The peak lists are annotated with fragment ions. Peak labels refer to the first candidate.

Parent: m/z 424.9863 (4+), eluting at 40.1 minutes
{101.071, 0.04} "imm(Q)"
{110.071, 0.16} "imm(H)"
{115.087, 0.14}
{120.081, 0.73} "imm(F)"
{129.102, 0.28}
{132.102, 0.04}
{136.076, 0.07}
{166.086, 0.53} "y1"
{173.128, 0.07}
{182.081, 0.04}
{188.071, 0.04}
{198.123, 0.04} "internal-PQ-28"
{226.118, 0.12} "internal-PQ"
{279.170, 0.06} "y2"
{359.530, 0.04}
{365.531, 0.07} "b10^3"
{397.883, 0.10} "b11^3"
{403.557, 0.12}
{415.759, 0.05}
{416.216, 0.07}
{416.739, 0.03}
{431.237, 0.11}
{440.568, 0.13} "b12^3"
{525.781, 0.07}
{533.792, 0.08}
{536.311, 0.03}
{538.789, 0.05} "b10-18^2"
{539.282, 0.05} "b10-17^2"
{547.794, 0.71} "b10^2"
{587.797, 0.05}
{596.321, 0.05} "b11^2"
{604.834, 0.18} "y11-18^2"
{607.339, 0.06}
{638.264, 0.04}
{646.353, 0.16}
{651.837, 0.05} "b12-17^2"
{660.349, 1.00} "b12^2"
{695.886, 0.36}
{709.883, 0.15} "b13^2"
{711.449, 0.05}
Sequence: KEGRRASHTAPQVLF
Estimated confidence: strong
PTMs: none | Elemental formula: C74H121N25O21 | Calculated mass: 1695.9169 Da | Mass error: -0.5 ppm | Backbone bonds with an ion: 5 of 14 | Protein match: Actin-related protein 2/3 complex subunit 2 (ARPC2, O15144)

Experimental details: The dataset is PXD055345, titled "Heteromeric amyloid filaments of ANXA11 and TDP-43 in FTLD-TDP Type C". The sample derives from Homo sapiens. Sample conditions: material: prefrontal cortex, sarkosyl-insoluble filament extract; clinical group: FTLD-TDP type C; extract: sarkosyl-insoluble, chymotrypsin digest; fraction: 4. Cleaved with chymotrypsin. Acquisition: HCD on Q Exactive Plus.